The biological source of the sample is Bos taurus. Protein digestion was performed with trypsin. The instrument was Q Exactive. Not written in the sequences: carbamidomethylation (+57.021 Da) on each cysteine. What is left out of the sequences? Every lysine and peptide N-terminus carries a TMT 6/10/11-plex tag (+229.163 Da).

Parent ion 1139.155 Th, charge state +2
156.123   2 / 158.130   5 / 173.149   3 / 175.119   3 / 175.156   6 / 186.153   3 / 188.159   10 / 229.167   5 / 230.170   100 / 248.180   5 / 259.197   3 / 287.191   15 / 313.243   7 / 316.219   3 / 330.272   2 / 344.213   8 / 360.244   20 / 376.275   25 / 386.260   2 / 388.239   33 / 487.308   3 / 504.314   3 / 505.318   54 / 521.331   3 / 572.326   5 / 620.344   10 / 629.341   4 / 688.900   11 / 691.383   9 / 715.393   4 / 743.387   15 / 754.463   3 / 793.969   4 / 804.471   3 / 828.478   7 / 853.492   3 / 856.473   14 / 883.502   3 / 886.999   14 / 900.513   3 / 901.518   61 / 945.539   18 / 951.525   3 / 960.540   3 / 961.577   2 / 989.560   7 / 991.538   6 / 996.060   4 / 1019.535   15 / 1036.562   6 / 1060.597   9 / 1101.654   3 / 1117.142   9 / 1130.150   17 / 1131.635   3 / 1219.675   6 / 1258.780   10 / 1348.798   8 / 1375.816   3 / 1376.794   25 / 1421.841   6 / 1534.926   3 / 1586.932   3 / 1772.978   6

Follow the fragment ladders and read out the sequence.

The precursor at m/z 1139.155, charge 2+, has a neutral mass of 2276.295 Da.

Series: y; read from: C-terminus; start: water plus a proton (19.018):
y1 376.275: +357.257 = K(+229.16)
y2 505.318: +129.043 = E
y3 620.344: +115.026 = D
y4 691.383: +71.039 = A
y5 804.471: +113.088 = L/I
y6 901.518: +97.047 = P
y7 1258.780: +357.262 = K(+229.16)
y8 1421.841: +163.061 = Y
y9 1534.926: +113.085 = L/I
From the last y ion to the whole peptide (MH+): 742.38 = residues left unassigned

b series, N-terminal end first, starting from the mass of a proton (1.007):
b1 287.191: +286.184 = G with the terminal +229.16
b2 388.239: +101.048 = T
b4 572.326: +184.087 = maybe P + S; order not shown
b5 629.341: +57.015 = G
b6 743.387: +114.046 = N
b7 856.473: +113.086 = L/I
b8 1019.535: +163.062 = Y
b9 1376.794: +357.259 = K(+229.16)
b11 1586.932: +210.138 = maybe L/I + P; order not shown
b13 1772.978: +186.046 = maybe A + D, or E + G; order not shown
Step from the final b ion to the whole peptide (MH+ - H2O): 486.31 = maybe E + K(+229.16); order not shown

Reading, N- to C-terminus: GT<gap 184.087>GNLYKPLADEK (unresolved stretches are given as masses). L stands for leucine or isoleucine, which have the same mass.

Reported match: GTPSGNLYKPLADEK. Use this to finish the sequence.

PS accounts for the 184.087 gap (calc. 184.085).
Total: 2276.298 Da calculated, 2276.295 Da from the precursor.

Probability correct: 0.99
Peak annotations:
230.170: cleaved tag
901.518: y6
505.318: y2
388.239: b2
1376.794: b9
376.275: y1
360.244: a2
945.539: y13^2
1130.150: precursor-H2O^2
1019.535: b8
743.387: b6
287.191: b1
856.473: b7
886.999: b13^2
688.900: b9^2
620.344: y3
1258.780: y7
691.383: y4
1348.798: a9
828.478: a7
1772.978: b13
991.538: a8
1421.841: y8
572.326: b4
715.393: a6
793.969: b11^2
996.060: y14^2
629.341: b5
951.525: b14^2
883.502: y6-H2O
804.471: y5
521.331: int YK
487.308: y2-H2O
1586.932: b11
259.197: a1
1534.926: y9
853.492: y11^2